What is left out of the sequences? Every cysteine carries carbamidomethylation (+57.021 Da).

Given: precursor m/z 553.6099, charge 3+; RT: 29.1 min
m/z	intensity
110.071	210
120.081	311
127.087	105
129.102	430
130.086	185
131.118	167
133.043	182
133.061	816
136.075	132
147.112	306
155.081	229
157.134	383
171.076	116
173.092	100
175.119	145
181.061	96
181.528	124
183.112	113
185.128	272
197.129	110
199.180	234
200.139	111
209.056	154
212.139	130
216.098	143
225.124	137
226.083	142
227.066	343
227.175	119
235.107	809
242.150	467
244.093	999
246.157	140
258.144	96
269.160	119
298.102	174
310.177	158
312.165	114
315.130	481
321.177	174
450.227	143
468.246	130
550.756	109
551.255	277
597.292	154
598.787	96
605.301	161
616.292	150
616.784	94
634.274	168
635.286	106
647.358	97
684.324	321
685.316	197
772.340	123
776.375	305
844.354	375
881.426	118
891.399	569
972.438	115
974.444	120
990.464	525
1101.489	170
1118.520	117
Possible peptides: {"DQAILQVDGNHGTYK": 0.99}
Modified residues: none | Theoretical neutral mass: 1657.8060 Da | Matched intensity: 55% | Backbone bonds with an ion: 10 of 14 | From protein: PHD finger protein 11 (Phf11, A6H5X4) | Protein positions: 122-136 | Protein's organism: Mus musculus | Observed mass: 1657.808 Da | Order not shown by the fragments: D1-Q2, G9-N10, G12-T13
Peak labels:
147.112	y1
310.177	y2
468.246	y4
605.301	y5
776.375	y7
891.399	y8
990.464	y9
1118.520	y10
244.093	b2
315.130	b3
129.102	y1-H2O
130.086	y1-NH3
450.227	y4-H2O
972.438	y9-H2O
1101.489	y10-NH3
550.756	y10-H2O^2
551.255	y10-NH3^2
226.083	b2-H2O
227.066	b2-NH3
298.102	b3-NH3
616.292	b12-NH3^2
216.098	a2
157.134	int. AI-CO
185.128	int. AI
199.180	int. IL-CO
227.175	int. IL
242.150	int. LQ
110.071	imm. H
136.075	imm. Y

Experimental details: Source organism: Mus musculus. Conditions of this sample: material: liver extracellular matrix scaffold; genotype: wild type (Mfap2+/+ littermate); treatment: carbon tetrachloride (CCl4) injection; time: 8 weeks of CCl4; extract: decellularized insoluble matrix, in-solution digest. Enzyme used for proteolysis: trypsin. Instrument used: LTQ Orbitrap Elite. Fragmentation used: HCD.